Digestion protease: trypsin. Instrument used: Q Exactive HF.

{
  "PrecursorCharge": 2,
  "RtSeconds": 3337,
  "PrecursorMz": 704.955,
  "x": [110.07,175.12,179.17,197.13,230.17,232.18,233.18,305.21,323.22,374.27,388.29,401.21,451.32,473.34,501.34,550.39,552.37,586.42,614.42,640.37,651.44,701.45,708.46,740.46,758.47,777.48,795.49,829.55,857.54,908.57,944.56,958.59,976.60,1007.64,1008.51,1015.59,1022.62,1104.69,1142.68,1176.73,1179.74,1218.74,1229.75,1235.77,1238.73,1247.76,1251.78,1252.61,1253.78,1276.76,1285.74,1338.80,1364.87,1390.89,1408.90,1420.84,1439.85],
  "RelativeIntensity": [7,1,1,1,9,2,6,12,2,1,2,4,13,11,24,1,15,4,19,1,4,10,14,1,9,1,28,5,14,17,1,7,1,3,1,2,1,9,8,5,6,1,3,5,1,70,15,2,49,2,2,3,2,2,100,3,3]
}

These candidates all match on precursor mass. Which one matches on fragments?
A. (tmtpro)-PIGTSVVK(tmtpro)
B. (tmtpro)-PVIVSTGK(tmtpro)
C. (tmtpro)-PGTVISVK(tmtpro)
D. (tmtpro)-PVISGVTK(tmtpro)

D fits best. Matched b and y ions per candidate: 4 for A, 7 for B, 4 for C and 13 for D.

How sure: high, 99%
What each peak is:
305.21: tag ion
374.27: a1
451.32: y1
473.34: a2
501.34: b2
552.37: y2
586.42: a3
614.42: b3
651.44: y3
701.45: b4
708.46: y4
740.46: b5-H2O
758.47: b5
777.48: y5-H2O
795.49: y5
829.55: a6
857.54: b6
908.57: y6
958.59: b7
1007.64: y7
1408.90: parent